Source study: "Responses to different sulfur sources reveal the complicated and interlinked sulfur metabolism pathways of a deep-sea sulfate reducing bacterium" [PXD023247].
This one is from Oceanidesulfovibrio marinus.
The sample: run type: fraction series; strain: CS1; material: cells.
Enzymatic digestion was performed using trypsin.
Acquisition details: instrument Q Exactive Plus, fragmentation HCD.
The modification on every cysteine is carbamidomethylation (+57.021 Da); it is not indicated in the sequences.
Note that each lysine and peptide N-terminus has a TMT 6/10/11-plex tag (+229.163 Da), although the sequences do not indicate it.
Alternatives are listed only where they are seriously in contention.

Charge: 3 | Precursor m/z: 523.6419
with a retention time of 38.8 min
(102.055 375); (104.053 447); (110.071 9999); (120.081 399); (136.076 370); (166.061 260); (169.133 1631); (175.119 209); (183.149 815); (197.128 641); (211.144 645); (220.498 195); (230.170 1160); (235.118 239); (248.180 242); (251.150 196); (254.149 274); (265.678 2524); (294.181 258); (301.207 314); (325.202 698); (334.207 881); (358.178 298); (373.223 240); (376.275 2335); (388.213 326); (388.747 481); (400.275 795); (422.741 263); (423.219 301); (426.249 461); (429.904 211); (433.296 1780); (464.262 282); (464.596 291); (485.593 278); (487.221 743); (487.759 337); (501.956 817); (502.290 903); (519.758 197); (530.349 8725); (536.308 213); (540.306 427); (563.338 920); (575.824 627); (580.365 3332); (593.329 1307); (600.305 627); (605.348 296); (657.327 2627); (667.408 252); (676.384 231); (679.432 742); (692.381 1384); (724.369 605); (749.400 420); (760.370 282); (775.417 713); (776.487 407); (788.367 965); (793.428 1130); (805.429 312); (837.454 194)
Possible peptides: {"AVYETPVGFK": "98%"}
Modified residues: only the fixed ones
Formula: C69[13C]8H119N13[15N]2O19
Calculated monoisotopic mass: 1567.9016 Da
Intensity explained: 25%
Bonds covered: 8 of 9
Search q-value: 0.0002
Precursor neutral mass: 1567.904 Da
Interpreted peaks: 580.365 (y3) | 376.275 (y1) | 692.381 (b4) | 230.170 (whole tag) | 793.428 (b5) | 563.338 (b3) | 400.275 (b2) | 679.432 (y4) | 775.417 (b5-18) | 388.747 (y5(2+)) | 776.487 (y5) | 120.081 (immonium F) | 102.055 (immonium E) | 136.076 (immonium Y) | 301.207 (b1) | 254.149 (internal-PVG)